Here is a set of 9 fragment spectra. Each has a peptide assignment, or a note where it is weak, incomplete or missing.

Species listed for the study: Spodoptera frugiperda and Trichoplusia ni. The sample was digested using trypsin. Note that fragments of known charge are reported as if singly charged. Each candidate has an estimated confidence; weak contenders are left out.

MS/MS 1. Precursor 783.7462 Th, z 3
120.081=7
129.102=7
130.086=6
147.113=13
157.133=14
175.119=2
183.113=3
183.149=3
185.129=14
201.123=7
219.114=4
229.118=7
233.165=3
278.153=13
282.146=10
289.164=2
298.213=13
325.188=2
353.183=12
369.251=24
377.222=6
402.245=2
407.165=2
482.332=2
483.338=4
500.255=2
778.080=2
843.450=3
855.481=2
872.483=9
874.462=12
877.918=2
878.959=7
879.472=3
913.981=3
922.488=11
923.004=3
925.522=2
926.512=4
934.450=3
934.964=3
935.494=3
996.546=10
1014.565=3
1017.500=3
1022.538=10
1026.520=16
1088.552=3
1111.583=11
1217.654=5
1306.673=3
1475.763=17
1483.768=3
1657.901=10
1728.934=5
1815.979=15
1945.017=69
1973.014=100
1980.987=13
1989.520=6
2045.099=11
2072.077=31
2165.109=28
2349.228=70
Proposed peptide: no confident match

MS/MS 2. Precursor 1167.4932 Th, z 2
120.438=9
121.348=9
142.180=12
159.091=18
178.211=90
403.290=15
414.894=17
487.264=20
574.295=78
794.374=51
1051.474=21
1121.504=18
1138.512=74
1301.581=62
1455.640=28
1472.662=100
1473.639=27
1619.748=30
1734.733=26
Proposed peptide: GGWGNQDFGNYSQQ[+0.9840]GYSGGPTR 55%; or GGWGNQDFGNYSQ[+0.9840]QGYSGGPTR 30%
Fragment assignments for the leading candidate: 1472.662: y14+; 574.295: y6+; 1138.512: y11+; 1301.581: y12+; 794.374: y8+; 1734.733: y16+; 1051.474: y10+; 487.264: y5+; 159.091: immonium W; 1121.504: y11-NH3+

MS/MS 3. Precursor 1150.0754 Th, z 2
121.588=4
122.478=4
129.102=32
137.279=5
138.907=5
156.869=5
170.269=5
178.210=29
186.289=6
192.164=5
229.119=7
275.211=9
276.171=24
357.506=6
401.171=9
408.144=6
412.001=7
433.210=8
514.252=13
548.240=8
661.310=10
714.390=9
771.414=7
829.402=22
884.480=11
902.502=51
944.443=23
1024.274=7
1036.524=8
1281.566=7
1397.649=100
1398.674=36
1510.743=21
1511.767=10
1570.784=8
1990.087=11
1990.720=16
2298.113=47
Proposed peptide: IDLGDFKLPENLN[+0.9840]DEYFKK 98%
Fragment assignments: 1397.649: y11+; 902.502: b8+; 129.102: y1-H2O+; 276.171: internal FK; 944.443: y7+; 829.402: y6+; 1510.743: y12+; 514.252: b5+; 884.480: b8-H2O+; 661.310: b6+; 275.211: y2+; 714.390: y5+; 433.210: internal LGDF; 771.414: b7-H2O+; 229.119: b2+; 408.144: internal DEY

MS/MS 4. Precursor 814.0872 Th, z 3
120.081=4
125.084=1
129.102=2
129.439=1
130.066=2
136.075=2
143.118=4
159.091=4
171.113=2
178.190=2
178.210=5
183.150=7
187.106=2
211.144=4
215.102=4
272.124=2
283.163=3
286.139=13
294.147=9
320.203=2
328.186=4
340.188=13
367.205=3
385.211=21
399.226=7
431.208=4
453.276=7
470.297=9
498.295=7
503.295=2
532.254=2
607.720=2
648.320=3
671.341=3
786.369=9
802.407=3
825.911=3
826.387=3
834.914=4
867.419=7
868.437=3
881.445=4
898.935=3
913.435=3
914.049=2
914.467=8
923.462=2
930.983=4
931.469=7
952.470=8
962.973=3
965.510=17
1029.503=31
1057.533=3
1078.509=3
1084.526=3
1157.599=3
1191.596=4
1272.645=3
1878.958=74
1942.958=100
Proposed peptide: VDLGIPLELW[+31.9898]DKPSAEITHM[+15.9949]K 85%; or another sequence or form 15%
Fragment assignments: 1942.958: y16+; 1878.958: y16-CH4SO+; 1029.503: y9+; 385.211: b4+; 965.510: y9-CH4SO+; 340.188: internal PLE; 286.139: internal DLG; 294.147: y2+; 786.369: internal PLELW[+31.9898]D; 470.297: a5+; 183.150: internal IP-CO; 498.295: b5+; 399.226: internal DLGI; 211.144: internal IP; 328.186: b3+; 431.208: y3+; 215.102: b2+; 159.091: immonium W; 143.118: internal LG-CO; 1272.645: y11+; 1157.599: y10+; 802.407: y13++; 671.341: internal PLELW[+31.9898]; 962.973: y16-H2O++; 923.462: y15++; 532.254: y4+; 171.113: internal LG; 187.106: a2+; 129.102: y1-H2O+

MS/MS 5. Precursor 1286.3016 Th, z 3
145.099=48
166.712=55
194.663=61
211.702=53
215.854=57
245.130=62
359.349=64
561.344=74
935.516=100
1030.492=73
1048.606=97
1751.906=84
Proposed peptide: MLGVKDEEKPESTTATTGEVMETDQVIFLDAGALTK at M+2 60%; or another sequence or form 40%
Fragment assignments: 935.516: y9+; 1048.606: y10+; 1751.906: y16+; 245.130: b2+

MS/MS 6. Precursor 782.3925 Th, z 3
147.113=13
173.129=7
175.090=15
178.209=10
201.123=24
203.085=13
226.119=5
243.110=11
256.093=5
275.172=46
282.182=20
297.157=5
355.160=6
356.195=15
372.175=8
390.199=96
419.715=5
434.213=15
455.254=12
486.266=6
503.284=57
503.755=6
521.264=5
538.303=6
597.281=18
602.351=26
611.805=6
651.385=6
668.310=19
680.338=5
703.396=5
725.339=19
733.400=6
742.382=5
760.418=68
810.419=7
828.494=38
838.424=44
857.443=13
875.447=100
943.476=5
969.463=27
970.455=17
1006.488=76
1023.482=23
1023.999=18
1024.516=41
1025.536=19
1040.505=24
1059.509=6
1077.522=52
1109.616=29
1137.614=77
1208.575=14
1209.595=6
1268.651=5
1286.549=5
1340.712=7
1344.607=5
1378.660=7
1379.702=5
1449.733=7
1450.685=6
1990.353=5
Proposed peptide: LSVPQAHYAGLMAMDGTVLN[+0.9840]GAK 99%
Fragment assignments: 875.447: y9+; 390.199: y4+; 1137.614: b11+; 1006.488: y10+; 760.418: y8+; 503.284: y5+; 1077.522: y11+; 275.172: y3+; 1024.516: b10+; 1109.616: a11+; 602.351: y6+; 201.123: b2+; 1023.482: y20++; 282.182: b3-H2O+; 597.281: internal PQAHY; 434.213: internal PQAH; 175.090: internal MA-CO; 1208.575: y12+; 147.113: y1+; 203.085: internal MA; 857.443: y9-H2O+; 1449.733: y15+; 173.129: a2+; 1378.660: y14+; 503.755: y10++; 1059.509: y11-H2O+; 733.400: b7+; 703.396: y7+; 297.157: internal PQA; 1268.651: b12+; 226.119: internal PQ

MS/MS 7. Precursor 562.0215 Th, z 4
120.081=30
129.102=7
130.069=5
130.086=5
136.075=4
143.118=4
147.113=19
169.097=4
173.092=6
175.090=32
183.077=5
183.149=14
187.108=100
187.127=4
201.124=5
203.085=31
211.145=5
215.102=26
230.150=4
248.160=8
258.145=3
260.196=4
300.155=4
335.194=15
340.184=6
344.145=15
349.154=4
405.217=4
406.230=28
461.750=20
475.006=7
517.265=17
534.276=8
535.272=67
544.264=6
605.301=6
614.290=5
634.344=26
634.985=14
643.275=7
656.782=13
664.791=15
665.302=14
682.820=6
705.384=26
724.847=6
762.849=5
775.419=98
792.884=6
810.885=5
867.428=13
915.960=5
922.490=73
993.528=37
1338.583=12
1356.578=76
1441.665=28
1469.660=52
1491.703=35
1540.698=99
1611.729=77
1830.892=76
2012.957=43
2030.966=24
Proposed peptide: DVEAPLEPAHSTAIAAVEASTK with a calcium ion in place of two protons (+37.947 Da) (unlocalised) 90%
Fragment assignments: 187.108: a2+; 1540.698: b15+; 1611.729: b16+; 1356.578: b13+; 1830.892: y18+; 535.272: y5+; 1469.660: b14+; 2012.957: y20-H2O+; 406.230: y4+; 1441.665: a14+; 634.344: y6+; 705.384: y7+; 215.102: b2+; 2030.966: y20+; 147.113: y1+; 517.265: y5-H2O+; 344.145: b3+; 335.194: y3+; 183.149: internal PL-CO; 867.428: y17++; 1338.583: b13-H2O+; 248.160: y2+; 129.102: y1-H2O+; 643.275: b12++; 173.092: internal TA; 810.885: y16++; 915.960: y18++; 211.145: internal PL; 130.086: y1-NH3+; 169.097: internal AP; 300.155: internal VEA; 230.150: y2-H2O+

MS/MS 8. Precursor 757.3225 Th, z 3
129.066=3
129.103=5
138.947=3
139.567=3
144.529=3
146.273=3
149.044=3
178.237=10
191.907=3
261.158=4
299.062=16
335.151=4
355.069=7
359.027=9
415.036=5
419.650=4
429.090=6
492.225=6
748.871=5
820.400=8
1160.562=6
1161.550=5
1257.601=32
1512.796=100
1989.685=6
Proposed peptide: C[+57.0215]TLTSC[+57.0215]EC[+57.0215]PPGWTGAVC[+57.0215]ANK at M+1 90%
Fragment assignments: 1257.601: y12+; 820.400: y8+; 492.225: y4+; 1160.562: y11+; 129.103: y1-H2O+; 261.158: y2+

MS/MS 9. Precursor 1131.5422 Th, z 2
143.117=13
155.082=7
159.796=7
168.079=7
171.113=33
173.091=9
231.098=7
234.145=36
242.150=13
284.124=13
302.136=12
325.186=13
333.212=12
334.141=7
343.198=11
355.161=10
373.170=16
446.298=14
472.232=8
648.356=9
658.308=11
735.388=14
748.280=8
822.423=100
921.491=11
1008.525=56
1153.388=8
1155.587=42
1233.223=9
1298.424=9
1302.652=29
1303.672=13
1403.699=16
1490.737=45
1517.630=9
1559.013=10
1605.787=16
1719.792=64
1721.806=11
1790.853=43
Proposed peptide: AVATEAN[+0.9840]NSTFFSVSSSDLVSK 50%; or AVATEANN[+0.9840]STFFSVSSSDLVSK 50%
Fragment assignments for the leading candidate: 822.423: y8+; 1719.792: y16+; 1008.525: y10+; 1490.737: y14+; 1790.853: y17+; 1155.587: y11+; 234.145: y2+; 171.113: b2+; 1302.652: y12+; 1403.699: y13+; 373.170: internal ATEA; 446.298: y4+; 735.388: y7+; 325.186: b4-H2O+; 242.150: b3+; 284.124: internal ATE-H2O; 143.117: a2+; 302.136: internal ATE; 333.212: y3+; 921.491: y9+; 343.198: b4+; 658.308: b7+; 648.356: y6+; 173.091: internal AT; 472.232: b5+; 231.098: internal TE; 155.082: internal AT-H2O